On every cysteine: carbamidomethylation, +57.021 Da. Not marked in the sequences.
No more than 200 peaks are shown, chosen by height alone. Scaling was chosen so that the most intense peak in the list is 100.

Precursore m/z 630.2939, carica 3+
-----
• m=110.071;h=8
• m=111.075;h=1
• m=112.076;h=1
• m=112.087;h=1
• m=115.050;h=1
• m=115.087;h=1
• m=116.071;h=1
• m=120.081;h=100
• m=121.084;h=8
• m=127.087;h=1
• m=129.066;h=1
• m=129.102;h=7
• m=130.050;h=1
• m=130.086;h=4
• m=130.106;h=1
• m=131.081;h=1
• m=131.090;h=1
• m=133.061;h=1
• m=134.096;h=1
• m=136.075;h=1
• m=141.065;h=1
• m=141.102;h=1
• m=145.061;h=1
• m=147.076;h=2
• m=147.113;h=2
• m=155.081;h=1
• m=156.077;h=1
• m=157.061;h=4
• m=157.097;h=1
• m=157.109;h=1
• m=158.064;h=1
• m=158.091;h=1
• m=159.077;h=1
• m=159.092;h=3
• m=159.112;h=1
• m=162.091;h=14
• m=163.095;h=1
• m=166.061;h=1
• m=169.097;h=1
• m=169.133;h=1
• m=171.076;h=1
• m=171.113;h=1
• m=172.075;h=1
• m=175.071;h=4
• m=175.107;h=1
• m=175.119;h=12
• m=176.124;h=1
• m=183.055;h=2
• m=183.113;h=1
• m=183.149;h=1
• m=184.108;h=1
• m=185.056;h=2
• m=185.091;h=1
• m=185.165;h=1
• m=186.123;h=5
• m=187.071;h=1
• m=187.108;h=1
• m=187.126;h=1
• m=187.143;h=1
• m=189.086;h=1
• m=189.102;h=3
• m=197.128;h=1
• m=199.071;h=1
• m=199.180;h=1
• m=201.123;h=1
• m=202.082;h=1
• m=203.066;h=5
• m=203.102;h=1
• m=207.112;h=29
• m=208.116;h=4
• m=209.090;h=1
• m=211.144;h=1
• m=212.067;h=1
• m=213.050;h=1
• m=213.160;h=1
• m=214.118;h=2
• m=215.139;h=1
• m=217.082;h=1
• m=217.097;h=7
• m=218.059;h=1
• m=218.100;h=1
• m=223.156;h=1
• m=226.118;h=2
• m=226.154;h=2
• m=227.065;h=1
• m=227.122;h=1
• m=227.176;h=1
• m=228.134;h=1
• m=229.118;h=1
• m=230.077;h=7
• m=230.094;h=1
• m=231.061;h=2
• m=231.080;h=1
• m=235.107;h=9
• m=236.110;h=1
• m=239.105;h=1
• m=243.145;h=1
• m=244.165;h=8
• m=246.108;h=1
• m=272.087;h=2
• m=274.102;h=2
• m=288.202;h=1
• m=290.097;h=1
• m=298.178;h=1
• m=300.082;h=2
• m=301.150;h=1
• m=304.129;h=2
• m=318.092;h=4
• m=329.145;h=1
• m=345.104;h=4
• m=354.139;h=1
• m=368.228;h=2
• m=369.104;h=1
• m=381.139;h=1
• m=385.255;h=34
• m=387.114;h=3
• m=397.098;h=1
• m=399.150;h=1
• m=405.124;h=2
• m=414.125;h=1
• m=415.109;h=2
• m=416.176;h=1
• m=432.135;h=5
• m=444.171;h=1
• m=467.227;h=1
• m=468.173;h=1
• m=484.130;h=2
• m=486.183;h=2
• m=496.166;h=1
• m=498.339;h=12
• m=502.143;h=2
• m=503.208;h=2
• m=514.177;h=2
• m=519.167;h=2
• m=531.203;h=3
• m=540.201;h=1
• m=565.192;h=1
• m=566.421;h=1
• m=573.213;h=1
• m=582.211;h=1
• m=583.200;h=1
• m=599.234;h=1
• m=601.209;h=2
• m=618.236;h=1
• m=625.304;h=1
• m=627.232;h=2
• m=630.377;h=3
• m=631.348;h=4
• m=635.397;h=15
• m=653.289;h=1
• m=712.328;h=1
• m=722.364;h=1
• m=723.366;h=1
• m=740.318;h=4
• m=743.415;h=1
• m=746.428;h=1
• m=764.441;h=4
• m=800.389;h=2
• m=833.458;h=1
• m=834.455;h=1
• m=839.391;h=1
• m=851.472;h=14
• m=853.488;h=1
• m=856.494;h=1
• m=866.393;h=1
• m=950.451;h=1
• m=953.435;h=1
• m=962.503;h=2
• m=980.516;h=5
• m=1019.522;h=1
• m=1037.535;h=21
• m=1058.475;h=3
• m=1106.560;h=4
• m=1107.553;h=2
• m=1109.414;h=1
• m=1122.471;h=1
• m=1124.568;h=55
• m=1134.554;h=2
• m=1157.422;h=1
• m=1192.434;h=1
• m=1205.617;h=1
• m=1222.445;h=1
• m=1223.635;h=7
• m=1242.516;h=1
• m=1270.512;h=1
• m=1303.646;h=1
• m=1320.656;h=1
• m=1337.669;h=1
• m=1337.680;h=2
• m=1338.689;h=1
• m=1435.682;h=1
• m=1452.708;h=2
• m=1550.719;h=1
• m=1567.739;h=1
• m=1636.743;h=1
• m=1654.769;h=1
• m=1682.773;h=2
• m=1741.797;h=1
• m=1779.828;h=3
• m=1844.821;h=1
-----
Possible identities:
  FSSDDNVSGESEHLPIR (prob. 0.99)
Molecular formula: C79H121N23O31 | Theoretical neutral mass: 1887.8599 Da | Precursor error: -0.0 ppm | Matched intensity: 73% | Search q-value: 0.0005 | Residues whose order the peaks leave open: none
Assignments: imm(H) = 110.071; imm(H) M+1 = 111.075; imm(R-17) = 112.087; imm(F) = 120.081; imm(F) M+1 = 121.084; int. SG = 145.061; int. SS-28 = 147.076; int. SS-18 = 157.061; y1-18 = 157.109; int. SS-18 M+1 = 158.064; y1-17 = 158.091; int. GE-28 = 159.077; int. VS-28 = 159.112; int. VS-18 = 169.097; int. SS = 175.071; y1 = 175.119; y1 M+1 = 176.124; int. LP-28 = 183.149; int. SD-18 = 185.056; int. NV-28 = 186.123; int. GE = 187.071; int. VS = 187.108; int. NV-28 M+1 = 187.126; int. ES-28 = 189.086; int. ES-18 = 199.071; int. DN-28 = 202.082; int. SD = 203.066; a2 = 207.112; a2 M+1 = 208.116; int. LP = 211.144; int. NV = 214.118; int. ES = 217.082; b2-18 = 217.097; b2-18 M+1 = 218.100; int. DN = 230.077; int. DD = 231.061; int. DN M+1 = 231.080; b2 = 235.107; b2 M+1 = 236.110; int. SSD-18 = 272.087; int. SGE = 274.102; y2 = 288.202; int. SSD = 290.097; int. SDD-18 = 300.082; int. NVS = 301.150; b3-18 = 304.129; int. SDD = 318.092; int. DNV = 329.145; int. DDN = 345.104; int. SEH = 354.139; y3-17 = 368.228; y3 = 385.255; int. SSDD = 405.124; int. DNVS = 416.176; int. SDDN = 432.135; int. DDNV = 444.171; int. SEHL = 467.227; y4 = 498.339; y5 = 635.397; y6-18 = 746.428; y6 = 764.441; y7-18 = 833.458; y7 = 851.472; y8-18 = 962.503; y8 = 980.516; y9-18 = 1019.522; y9 = 1037.535; y10-18 = 1106.560; y10 = 1124.568; y11-18 = 1205.617; y11 = 1223.635; y12-17 = 1320.656; y12 = 1337.680; y12 M+1 = 1338.689; y13-17 = 1435.682; y13 = 1452.708; y14-17 = 1550.719; y14 = 1567.739; y15-18 = 1636.743; y15 = 1654.769; y16 = 1741.797

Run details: Species listed for the study: Spodoptera frugiperda and Trichoplusia ni. Recorded for this sample: strain: Sf21; material: cells; extract: tryptic peptides, high pH reversed-phase prefractionated; method: MaxQuant Andromeda peak list, HCD FTMS. Protease for the digest: trypsin. Charge deconvolution was applied to those fragments whose charge was readable.